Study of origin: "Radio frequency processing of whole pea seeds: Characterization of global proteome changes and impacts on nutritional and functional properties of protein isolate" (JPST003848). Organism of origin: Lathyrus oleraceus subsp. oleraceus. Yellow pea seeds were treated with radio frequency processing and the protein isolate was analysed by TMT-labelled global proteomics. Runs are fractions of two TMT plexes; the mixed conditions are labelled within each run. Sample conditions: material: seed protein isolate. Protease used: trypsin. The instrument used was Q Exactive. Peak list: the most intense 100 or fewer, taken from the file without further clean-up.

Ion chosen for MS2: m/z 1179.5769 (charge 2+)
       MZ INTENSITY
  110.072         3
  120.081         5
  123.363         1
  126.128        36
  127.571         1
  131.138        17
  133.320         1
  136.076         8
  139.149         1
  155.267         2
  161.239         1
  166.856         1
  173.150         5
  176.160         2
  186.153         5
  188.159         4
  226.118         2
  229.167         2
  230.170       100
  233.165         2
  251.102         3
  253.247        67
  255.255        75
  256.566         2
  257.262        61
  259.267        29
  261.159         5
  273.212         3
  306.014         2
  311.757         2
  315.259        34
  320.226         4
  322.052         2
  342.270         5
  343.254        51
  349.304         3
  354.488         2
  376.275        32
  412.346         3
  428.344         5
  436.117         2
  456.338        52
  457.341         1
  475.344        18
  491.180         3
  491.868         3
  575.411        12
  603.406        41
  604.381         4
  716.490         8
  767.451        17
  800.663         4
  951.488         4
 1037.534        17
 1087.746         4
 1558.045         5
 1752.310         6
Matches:
* [+229.1629]-ILFIC[+45.9877]GDYM[+15.9949]EDYEVK[+229.1629]: strong, 90%
From protein: Protein DJ-1 D (KIW84_054138, A0A9D4WV12)
Location: 199-213
Organism: Pisum sativum
Ion assignments:
ion	m/z
tag ion	230.170
b2	456.338
b1	343.254
b3	603.406
tag reporter	126.128
a1	315.259
y1	376.275
y2	475.344
b7	1037.534
tag reporter	131.138
y4	767.451
a3	575.411
b4	716.490
Y immonium	136.076
a2	428.344
F immonium	120.081
int. LF	261.159
y3	604.381
int. LF-CO	233.165
int. C[+45.9877]GD	322.052
b2+i	457.341